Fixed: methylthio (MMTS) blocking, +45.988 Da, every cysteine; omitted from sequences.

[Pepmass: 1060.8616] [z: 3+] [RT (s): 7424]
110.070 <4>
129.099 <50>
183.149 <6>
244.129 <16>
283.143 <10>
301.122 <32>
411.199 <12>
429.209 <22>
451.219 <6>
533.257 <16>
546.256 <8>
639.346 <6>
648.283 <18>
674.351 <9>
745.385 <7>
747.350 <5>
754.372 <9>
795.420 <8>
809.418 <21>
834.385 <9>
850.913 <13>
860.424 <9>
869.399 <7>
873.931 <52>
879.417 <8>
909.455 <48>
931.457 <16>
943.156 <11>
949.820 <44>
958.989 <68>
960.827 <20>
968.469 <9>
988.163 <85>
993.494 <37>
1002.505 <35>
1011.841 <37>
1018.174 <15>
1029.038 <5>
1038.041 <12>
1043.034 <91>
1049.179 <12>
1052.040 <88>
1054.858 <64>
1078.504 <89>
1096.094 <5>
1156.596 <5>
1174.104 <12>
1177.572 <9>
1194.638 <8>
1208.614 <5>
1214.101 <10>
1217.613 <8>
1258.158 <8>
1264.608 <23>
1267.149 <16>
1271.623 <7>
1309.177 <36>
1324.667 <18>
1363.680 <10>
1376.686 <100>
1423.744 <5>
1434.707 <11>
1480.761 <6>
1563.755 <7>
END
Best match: GAGDKPIDDVIISAAGHEAVSVPFSVDKADAE
Posterior probability: 99%
Chemical formula: C138H218N36O50
Precursor mass error: +0.2 ppm
Matched intensity: 71%
Taxon: Heligmosomoides polygyrus
Precursor neutral mass: 3179.563 Da
Assignments:
533.257  y5
648.283  y6
747.350  y7
834.385  y8
1078.504  y10
1177.572  y11
1264.608  y12
1363.680  y13
1434.707  y14
1563.755  y15
850.913  y16^2
879.417  y17^2
1156.596  y23^2
1214.101  y24^2
1271.623  y25^2
1376.686  y27^2
1018.174  y30^3
429.209  b5
639.346  b7
754.372  b8
869.399  b9
968.469  b10
1194.638  b12
1423.744  b15
1480.761  b16
809.418  b17^2
873.931  b18^2
909.455  b19^2
958.989  b20^2
1002.505  b21^2
1052.040  b22^2
1174.104  b24^2
1217.613  b25^2
1267.149  b26^2
1324.667  b27^2
411.199  b5-H2O
993.494  b21-H2O^2
1043.034  b22-H2O^2
1208.614  b25-H2O^2
1054.858  parent-H2O^3
244.129  int(DK)
546.256  int(PFSVD)
674.351  int(PFSVDK)
110.070  imm H

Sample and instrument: Sample from Heligmosomoides polygyrus bakeri. Digestion was done with trypsin. Run on LTQ Orbitrap Elite.